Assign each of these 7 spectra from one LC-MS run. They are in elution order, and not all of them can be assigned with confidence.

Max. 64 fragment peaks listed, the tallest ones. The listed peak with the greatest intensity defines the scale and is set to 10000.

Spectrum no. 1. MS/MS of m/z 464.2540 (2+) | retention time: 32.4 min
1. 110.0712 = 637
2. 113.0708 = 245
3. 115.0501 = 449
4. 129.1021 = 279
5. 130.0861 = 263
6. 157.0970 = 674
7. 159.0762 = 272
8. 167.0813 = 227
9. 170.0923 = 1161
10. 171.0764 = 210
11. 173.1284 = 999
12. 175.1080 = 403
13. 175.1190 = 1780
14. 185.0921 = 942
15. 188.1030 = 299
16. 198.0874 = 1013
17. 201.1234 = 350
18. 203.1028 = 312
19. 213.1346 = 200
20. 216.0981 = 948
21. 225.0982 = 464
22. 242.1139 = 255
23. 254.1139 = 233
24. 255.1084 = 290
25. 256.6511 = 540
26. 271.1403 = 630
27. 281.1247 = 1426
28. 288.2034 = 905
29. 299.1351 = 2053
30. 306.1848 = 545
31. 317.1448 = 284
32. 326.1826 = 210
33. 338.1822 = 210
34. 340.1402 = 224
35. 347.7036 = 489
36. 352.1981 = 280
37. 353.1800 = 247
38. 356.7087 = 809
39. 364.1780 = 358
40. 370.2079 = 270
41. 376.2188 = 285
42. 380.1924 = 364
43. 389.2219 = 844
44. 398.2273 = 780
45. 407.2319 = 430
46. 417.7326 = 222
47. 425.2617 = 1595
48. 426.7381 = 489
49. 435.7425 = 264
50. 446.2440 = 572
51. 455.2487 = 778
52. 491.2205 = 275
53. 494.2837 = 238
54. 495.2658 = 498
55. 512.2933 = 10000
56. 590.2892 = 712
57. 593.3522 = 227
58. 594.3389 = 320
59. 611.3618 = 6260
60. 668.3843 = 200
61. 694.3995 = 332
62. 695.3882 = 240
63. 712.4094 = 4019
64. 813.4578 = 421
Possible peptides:
* GGTTVSHLR (0.99)
Elemental formula: C38H66N14O13
Protein match: Pyruvate:ferredoxin oxidoreductase (nifJ, A0A857DJY3)
Residues whose order the peaks leave open: none
Ions assigned: 110.0712 (Imm-H); 115.0501 (b2+); 159.0762 (int GT); 173.1284 (int TV-CO); 175.1080 (int TT-CO); 175.1190 (y1+); 185.0921 (int TT-H2O); 188.1030 (a3+); 198.0874 (b3-H2O+); 201.1234 (int TV); 203.1028 (int TT); 216.0981 (b3+); 225.0982 (int SH); 256.6511 (y4++); 288.2034 (y2+); 299.1351 (b4-H2O+); 306.1848 (y5++); 317.1448 (b4+); 338.1822 (int SHL); 347.7036 (y6-H2O++); 356.7087 (y6++); 398.2273 (y7-H2O++); 407.2319 (y7++); 425.2617 (y3+); 426.7381 (y8-H2O++); 435.7425 (y8++); 455.2487 (parent-H2O++); 494.2837 (y4-H2O+); 495.2658 (y4-NH3+); 512.2933 (y4+); 593.3522 (y5-H2O+); 594.3389 (y5-NH3+); 611.3618 (y5+); 694.3995 (y6-H2O+); 695.3882 (y6-NH3+); 712.4094 (y6+); 813.4578 (y7+)

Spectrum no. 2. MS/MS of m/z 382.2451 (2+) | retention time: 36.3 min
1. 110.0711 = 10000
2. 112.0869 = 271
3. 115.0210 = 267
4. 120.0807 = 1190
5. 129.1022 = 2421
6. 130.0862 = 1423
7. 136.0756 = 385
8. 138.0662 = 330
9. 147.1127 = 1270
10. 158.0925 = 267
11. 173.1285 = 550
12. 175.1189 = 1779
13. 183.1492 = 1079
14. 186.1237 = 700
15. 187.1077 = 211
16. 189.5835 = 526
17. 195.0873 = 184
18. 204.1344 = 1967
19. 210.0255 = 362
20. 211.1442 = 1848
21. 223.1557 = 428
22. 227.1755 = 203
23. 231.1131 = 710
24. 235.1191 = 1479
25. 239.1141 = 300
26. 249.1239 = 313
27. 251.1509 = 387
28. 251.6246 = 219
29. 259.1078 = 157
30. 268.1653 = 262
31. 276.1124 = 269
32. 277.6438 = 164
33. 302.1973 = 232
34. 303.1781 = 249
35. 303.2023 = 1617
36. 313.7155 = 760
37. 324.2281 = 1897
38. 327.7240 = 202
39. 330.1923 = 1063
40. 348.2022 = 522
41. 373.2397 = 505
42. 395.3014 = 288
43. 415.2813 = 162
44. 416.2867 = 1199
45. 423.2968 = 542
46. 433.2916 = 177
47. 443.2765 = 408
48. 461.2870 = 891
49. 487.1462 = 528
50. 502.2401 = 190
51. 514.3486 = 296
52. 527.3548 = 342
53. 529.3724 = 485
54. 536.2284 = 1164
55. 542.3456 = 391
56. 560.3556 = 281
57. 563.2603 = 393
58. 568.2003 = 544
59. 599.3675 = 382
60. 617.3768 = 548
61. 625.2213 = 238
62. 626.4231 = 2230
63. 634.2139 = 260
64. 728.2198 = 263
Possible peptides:
* HPIIVGK (0.99)
Elemental formula: C36H62N10O8
Protein match: Pyridoxamine 5'-phosphate oxidase family protein (GQ588_10300, A0A857DJ64)
Residues whose order the peaks leave open: none
Ions assigned: 110.0711 (Imm-H); 129.1022 (y1-H2O+); 130.0862 (y1-NH3+); 147.1127 (y1+); 183.1492 (int PI-CO); 186.1237 (y2-H2O+); 187.1077 (y2-NH3+); 204.1344 (y2+); 211.1442 (int PI); 227.1755 (int II); 235.1191 (b2+); 303.2023 (y3+); 313.7155 (y6++); 324.2281 (int PII); 330.1923 (b3-H2O+); 348.2022 (b3+); 373.2397 (parent-H2O++); 416.2867 (y4+); 423.2968 (int PIIV); 433.2916 (a4+); 443.2765 (b4-H2O+); 461.2870 (b4+); 529.3724 (y5+); 542.3456 (b5-H2O+); 560.3556 (b5+); 599.3675 (b6-H2O+); 617.3768 (b6+); 626.4231 (y6+)

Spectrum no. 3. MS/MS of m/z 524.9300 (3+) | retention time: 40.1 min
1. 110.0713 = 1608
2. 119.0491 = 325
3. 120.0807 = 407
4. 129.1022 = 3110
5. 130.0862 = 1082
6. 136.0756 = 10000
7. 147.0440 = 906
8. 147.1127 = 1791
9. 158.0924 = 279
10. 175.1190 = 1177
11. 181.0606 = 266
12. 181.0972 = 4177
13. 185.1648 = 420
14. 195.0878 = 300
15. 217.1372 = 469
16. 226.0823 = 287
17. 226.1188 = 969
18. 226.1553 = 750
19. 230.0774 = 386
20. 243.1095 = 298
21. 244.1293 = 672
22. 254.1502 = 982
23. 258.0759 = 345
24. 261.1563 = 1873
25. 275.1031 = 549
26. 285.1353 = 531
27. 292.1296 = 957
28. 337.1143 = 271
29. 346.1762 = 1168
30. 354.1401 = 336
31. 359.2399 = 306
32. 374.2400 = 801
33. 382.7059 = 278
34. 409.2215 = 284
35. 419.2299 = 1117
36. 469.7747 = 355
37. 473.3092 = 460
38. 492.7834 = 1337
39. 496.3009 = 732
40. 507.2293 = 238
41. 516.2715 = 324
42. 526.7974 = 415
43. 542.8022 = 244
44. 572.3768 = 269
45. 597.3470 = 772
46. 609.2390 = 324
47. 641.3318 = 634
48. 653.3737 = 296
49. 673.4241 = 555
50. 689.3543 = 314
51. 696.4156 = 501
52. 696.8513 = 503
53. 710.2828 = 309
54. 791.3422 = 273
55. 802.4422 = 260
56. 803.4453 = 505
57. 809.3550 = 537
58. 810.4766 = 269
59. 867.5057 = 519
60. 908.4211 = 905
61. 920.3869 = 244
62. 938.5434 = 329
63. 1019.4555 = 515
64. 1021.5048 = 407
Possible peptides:
* YQGGN[Deamidated]NAGHTVVINK (0.90)
* YQGGNN[Deamidated]AGHTVVINK (0.05)
Elemental formula: C67H105N21O23
Protein match: Adenylosuccinate synthetase (purA, A0A857DMI8)
Residues whose order the peaks leave open: Y1-Q2, G3-N5
Ions assigned, assuming the first: 110.0713 (Imm-H); 129.1022 (y1-H2O+); 130.0862 (y1-NH3+); 136.0756 (Imm-Y); 147.1127 (y1+); 195.0878 (int GH); 230.0774 (int N[Deamidated]N); 243.1095 (int QGG); 244.1293 (y2-NH3+); 261.1563 (y2+); 275.1031 (b2-NH3+); 292.1296 (b2+); 374.2400 (y3+); 469.7747 (y9++); 473.3092 (y4+); 526.7974 (y10++); 572.3768 (y5+); 641.3318 (y13++); 673.4241 (y6+); 696.8513 (y14-NH3++); 810.4766 (y7+); 867.5057 (y8+); 938.5434 (y9+)

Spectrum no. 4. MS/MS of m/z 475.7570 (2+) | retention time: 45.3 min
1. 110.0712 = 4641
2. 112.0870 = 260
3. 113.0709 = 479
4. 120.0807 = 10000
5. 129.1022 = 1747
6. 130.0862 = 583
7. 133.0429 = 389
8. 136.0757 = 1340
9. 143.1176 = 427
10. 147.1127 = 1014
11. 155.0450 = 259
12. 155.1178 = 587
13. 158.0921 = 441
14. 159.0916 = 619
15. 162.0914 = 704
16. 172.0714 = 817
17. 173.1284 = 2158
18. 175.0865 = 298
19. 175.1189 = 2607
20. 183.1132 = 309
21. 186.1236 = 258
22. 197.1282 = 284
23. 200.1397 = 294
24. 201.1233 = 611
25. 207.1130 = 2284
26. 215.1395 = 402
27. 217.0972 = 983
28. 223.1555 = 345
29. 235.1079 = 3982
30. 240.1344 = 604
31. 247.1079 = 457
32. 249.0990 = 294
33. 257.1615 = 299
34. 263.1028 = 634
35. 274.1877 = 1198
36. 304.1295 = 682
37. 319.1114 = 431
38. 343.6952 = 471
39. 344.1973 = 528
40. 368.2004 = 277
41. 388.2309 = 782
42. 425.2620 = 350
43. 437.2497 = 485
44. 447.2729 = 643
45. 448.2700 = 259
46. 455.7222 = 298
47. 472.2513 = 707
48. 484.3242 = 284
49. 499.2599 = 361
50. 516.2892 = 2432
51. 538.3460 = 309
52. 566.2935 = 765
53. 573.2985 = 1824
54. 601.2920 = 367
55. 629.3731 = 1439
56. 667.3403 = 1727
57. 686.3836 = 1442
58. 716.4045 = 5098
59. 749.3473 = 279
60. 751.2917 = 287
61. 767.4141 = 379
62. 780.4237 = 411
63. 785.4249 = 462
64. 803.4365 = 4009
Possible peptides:
* FSSLQNVR (0.99)
Elemental formula: C41H67N13O13
Protein match: Transcription termination/antitermination protein NusA (nusA, A0A857DFZ6)
Residues whose order the peaks leave open: none
Ions assigned: 112.0870 (Imm-R-NH3); 120.0807 (Imm-F); 158.0921 (y1-NH3+); 173.1284 (int SL-CO); 175.1189 (y1+); 183.1132 (int SL-H2O); 201.1233 (int SL); 207.1130 (a2+); 217.0972 (b2-H2O+); 235.1079 (b2+); 257.1615 (y2-NH3+); 274.1877 (y2+); 304.1295 (b3-H2O+); 388.2309 (y3+); 499.2599 (y4-NH3+); 516.2892 (y4+); 629.3731 (y5+); 716.4045 (y6+); 785.4249 (y7-H2O+); 803.4365 (y7+)

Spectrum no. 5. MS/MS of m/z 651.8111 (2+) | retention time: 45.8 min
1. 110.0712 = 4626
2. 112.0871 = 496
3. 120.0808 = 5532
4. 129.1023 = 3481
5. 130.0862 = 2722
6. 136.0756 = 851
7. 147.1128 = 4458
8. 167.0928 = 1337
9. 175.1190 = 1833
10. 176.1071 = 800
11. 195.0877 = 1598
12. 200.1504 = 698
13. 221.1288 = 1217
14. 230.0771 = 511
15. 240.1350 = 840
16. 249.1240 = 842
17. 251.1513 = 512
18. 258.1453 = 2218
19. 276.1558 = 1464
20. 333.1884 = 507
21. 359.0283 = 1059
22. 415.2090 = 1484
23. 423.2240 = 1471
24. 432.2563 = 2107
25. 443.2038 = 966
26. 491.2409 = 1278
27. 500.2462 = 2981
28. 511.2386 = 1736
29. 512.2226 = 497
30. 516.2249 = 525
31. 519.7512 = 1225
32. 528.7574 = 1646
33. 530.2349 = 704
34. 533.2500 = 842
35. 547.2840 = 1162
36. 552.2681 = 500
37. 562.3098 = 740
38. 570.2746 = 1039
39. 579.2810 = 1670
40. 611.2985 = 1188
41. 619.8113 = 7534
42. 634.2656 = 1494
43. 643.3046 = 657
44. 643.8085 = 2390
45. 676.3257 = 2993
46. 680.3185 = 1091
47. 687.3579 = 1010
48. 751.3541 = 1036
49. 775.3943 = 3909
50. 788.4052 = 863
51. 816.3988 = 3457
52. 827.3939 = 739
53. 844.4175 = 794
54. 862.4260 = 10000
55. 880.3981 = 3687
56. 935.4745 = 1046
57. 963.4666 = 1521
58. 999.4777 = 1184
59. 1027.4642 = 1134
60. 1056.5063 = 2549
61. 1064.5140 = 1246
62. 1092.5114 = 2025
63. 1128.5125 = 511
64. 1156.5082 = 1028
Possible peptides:
* RQTM[Oxidation]FAEFEK (0.99)
Elemental formula: C57H87N15O18S
Protein match: Oligopeptidase F (pepF, A0A857DHE3)
Residues whose order the peaks leave open: R1-M4
Ions assigned: 112.0871 (Imm-R-NH3); 120.0808 (Imm-F); 129.1023 (y1-H2O+); 130.0862 (y1-NH3+); 147.1128 (y1+); 258.1453 (y2-H2O+); 276.1558 (y2+); 423.2240 (y3+); 516.2249 (b4-NH3+); 533.2500 (b4+); 552.2681 (y4+); 619.8113 (parent-CH4SO++); 680.3185 (b5+); 687.3579 (b6-CH4SO+); 751.3541 (b6+); 816.3988 (b7-CH4SO+); 880.3981 (b7+); 963.4666 (b8-CH4SO+); 999.4777 (a8+); 1027.4642 (b8+); 1092.5114 (b9-CH4SO+); 1128.5125 (y9-H2O+); 1156.5082 (b9+)

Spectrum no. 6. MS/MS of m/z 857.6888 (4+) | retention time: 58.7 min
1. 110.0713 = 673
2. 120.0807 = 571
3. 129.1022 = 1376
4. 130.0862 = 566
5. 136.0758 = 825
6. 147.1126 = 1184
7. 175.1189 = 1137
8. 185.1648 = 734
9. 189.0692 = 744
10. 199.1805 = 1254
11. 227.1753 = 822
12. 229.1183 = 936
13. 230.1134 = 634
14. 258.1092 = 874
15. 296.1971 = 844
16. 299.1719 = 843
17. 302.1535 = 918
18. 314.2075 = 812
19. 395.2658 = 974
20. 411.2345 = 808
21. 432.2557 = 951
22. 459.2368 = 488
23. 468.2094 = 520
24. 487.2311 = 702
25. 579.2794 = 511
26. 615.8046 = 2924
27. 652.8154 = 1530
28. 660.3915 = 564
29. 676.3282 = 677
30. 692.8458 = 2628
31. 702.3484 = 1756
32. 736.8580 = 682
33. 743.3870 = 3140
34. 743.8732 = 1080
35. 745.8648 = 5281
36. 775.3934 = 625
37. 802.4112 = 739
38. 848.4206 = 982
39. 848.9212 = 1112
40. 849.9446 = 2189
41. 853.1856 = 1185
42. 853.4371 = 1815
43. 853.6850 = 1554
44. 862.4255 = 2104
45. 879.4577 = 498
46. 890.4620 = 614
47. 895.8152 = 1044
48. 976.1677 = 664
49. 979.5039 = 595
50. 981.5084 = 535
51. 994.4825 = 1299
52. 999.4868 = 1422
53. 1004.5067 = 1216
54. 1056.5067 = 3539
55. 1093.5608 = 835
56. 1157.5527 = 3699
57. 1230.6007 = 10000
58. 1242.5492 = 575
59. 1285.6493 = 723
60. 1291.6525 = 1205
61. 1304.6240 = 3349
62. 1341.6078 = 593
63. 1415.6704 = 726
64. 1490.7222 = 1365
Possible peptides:
* QELDQEGNQVILRPETTGKPSQFGDLGETIK (0.60)
Ions assigned: 120.0807 (Imm-F); 129.1022 (y1-H2O+); 130.0862 (y1-NH3+); 147.1126 (y1+); 230.1134 (a2+); 258.1092 (b2+); 468.2094 (b4-H2O+); 660.3915 (y6+); 802.4112 (b14-NH3++); 853.1856 (parent-H2O++++); 853.4371 (parent-NH3++++); 853.6850 (parent-NH3++++ 13C); 895.8152 (y25+++); 979.5039 (y9+); 981.5084 (y27+++); 1291.6525 (y12+)

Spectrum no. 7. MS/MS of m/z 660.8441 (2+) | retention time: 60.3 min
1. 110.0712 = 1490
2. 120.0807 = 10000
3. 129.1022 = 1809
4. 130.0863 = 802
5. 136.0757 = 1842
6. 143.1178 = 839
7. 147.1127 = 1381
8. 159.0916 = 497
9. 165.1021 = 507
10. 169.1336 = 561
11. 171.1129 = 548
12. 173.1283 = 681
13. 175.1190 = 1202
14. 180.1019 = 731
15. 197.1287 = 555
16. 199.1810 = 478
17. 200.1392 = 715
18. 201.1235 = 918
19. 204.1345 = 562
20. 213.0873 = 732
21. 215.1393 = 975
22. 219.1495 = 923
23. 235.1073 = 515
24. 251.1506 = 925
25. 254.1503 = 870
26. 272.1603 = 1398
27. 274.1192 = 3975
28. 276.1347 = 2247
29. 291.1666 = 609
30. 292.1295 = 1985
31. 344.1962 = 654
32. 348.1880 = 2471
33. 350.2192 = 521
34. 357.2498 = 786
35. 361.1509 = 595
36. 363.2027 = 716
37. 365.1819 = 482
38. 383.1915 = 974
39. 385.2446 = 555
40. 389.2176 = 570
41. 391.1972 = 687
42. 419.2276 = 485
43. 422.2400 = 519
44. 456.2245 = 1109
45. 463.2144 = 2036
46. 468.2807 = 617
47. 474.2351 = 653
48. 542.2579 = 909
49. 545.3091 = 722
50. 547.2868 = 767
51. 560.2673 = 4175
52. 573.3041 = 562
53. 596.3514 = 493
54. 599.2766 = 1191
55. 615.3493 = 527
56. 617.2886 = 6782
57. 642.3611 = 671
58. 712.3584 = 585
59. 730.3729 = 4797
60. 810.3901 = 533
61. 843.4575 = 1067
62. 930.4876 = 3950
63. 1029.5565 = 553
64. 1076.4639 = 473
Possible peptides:
* GSFVSIIGPN[Deamidated]GSGK (0.99)
Elemental formula: C58H93N15O20
Protein match: Heme ABC transporter ATP-binding protein (GQ588_13040, A0A857DL94)
Residues whose order the peaks leave open: G1-F3
Ions assigned: 120.0807 (Imm-F); 129.1022 (y1-H2O+); 130.0863 (y1-NH3+); 143.1178 (int IG-CO); 147.1127 (y1+); 171.1129 (int IG); 173.1283 (int SI-CO); 201.1235 (int SI); 204.1345 (y2+); 213.0873 (int PN[Deamidated]); 235.1073 (int SF); 274.1192 (b3-H2O+); 291.1666 (y3+); 292.1295 (b3+); 348.1880 (y4+); 363.2027 (a4+); 383.1915 (int IGPN[Deamidated]); 391.1972 (b4+); 463.2144 (y5+); 542.2579 (y6-H2O+); 560.2673 (y6+); 573.3041 (b6-H2O+); 599.2766 (y7-H2O+); 617.2886 (y7+); 712.3584 (y8-H2O+); 730.3729 (y8+); 843.4575 (y9+); 930.4876 (y10+); 1029.5565 (y11+)

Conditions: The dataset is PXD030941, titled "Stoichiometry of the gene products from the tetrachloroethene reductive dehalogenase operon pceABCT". The sample comes from Dehalobacter restrictus. Proteins were proteolysed with trypsin. The measurements used Orbitrap Exploris 480 as the mass spectrometer and HCD for fragmentation.